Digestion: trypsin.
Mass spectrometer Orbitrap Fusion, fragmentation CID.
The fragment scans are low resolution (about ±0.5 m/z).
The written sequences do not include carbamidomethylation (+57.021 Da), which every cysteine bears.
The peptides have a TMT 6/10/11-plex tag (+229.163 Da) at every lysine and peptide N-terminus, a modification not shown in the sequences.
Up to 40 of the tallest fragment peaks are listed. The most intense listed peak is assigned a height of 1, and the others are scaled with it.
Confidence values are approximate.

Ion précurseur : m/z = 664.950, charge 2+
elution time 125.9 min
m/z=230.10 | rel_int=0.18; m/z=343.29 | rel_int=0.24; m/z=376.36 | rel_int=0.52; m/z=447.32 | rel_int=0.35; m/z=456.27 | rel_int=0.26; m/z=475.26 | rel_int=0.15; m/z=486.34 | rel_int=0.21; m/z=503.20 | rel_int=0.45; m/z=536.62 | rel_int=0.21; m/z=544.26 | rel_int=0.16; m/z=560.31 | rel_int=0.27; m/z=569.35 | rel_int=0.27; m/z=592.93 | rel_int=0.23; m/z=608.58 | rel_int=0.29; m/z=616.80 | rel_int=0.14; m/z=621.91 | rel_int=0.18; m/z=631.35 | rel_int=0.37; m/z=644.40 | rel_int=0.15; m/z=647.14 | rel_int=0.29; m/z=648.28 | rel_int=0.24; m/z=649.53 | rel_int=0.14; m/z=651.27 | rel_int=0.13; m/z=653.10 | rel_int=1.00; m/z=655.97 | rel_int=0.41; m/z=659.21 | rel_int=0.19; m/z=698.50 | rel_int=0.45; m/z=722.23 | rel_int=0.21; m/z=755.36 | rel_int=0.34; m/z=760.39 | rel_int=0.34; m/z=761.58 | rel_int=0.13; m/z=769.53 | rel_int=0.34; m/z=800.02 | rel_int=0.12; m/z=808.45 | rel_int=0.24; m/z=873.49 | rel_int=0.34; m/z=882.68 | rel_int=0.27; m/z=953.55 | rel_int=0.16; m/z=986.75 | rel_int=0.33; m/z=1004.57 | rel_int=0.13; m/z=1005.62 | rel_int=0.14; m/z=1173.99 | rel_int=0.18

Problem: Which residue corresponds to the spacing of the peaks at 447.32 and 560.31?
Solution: The peaks are 112.99 apart, matching leucine or isoleucine (L/I) with residue mass 113.08.

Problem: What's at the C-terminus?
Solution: Lysine [K].

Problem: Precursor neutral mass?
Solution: It is 1327.885 Da, since (m/z − 1.00728) × 2 gives that value.

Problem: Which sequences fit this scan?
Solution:
1) LLLEAIAK (confidence 0.99)

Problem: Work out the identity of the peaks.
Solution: 376.36 -> y1, 447.32 -> y2, 560.31 -> y3, 631.35 -> y4, 760.39 -> y5, 873.49 -> y6, 986.75 -> y7, 343.29 -> b1, 456.27 -> b2, 569.35 -> b3, 698.50 -> b4, 769.53 -> b5, 882.68 -> b6, 953.55 -> b7, 655.97 -> prec-H2O++, 761.58 -> y5 isotope

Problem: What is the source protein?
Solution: Uncharacterized protein (PAPYR_4855, A0ABQ8UMS7), residues 762 to 769 (shared; other genes: 1).